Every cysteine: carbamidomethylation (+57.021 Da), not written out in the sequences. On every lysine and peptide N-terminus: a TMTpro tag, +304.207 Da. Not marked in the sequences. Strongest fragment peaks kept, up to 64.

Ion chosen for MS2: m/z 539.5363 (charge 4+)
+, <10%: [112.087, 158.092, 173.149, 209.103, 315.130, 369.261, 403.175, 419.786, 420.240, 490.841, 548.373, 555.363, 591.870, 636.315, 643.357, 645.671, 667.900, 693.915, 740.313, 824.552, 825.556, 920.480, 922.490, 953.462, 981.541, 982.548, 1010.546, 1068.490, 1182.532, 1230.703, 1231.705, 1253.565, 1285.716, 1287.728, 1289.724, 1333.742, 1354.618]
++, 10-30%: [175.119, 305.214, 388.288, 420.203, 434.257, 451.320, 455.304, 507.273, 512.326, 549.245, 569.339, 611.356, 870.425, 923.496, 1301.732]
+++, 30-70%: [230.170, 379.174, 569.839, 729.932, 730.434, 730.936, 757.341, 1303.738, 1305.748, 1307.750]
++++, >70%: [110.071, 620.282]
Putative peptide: KTANDM[Oxidation]IHAENMR - very strong
Modified residues: oxidation on M6
Error: -0.5 ppm
Share of listed intensity explained: 48%
Bonds covered: 11 of 12
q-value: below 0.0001
Protein match: Moesin (MSN, P26038)
Location: 538-550
Taxon: Homo sapiens
Residues the ladder does not order: N11-M12
Peak assignments: 110.071 H immonium | 112.087 R-NH3 immonium | 158.092 y1-NH3+ | 175.119 y1+ | 209.103 internal-HA | 305.214 whole tag | 315.130 internal-AEN | 369.261 b1++ | 379.174 y6++ | 403.175 y3-NH3+ | 419.786 b2++ | 420.203 y3+ | 455.304 b3++ | 512.326 b4++ | 549.245 y4+ | 569.839 b5++ | 620.282 y5+ | 643.357 b6++ | 740.313 y6-NH3+ | 757.341 y6+ | 870.425 y7+ | 953.462 y8-CH4SO+ | 1068.490 y9-CH4SO+ | 1182.532 y10-CH4SO+ | 1253.565 y11-CH4SO+ | 1285.716 b6+ | 1354.618 y12-CH4SO+

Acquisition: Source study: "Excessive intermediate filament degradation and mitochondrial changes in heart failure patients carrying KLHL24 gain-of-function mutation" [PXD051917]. Sample species: Homo sapiens. Enzyme used for proteolysis: trypsin. Fragmentation: HCD; instrument: Orbitrap Exploris 480.